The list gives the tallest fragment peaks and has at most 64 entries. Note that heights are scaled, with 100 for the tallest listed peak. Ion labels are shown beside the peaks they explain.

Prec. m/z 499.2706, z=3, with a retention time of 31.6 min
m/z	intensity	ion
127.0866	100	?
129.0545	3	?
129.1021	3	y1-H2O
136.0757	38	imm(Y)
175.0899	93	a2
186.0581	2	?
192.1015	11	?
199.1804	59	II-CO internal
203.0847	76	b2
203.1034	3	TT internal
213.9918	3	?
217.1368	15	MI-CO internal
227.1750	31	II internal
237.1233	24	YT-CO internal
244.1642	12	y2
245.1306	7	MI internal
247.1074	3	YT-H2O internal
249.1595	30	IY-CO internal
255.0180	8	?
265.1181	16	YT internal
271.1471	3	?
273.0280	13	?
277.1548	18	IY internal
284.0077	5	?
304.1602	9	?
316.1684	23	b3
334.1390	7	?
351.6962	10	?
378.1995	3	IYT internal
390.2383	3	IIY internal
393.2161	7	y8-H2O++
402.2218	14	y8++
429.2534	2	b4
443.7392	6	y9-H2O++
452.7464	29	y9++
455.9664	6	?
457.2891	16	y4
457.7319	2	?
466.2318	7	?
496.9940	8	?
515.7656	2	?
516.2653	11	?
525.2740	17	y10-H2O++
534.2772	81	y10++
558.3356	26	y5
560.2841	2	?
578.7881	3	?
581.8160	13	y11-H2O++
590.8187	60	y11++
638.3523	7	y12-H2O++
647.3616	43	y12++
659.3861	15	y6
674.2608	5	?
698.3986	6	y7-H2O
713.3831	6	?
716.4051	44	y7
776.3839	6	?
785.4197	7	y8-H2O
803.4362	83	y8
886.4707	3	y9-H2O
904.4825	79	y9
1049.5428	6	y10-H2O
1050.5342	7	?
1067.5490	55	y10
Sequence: AMIIYTSGTTGRPK
Chance of being right: 99%
Elemental formula: C65H110N18O20S; Precursor error: +2.4 ppm; Matched intensity: 82%; Bond coverage: 10 of 13; Residues whose order the peaks leave open: A1-M2, G11-R12, P13-K14

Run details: The sample was prepared from Homo sapiens. Tandem mass spectra were obtained by HCD.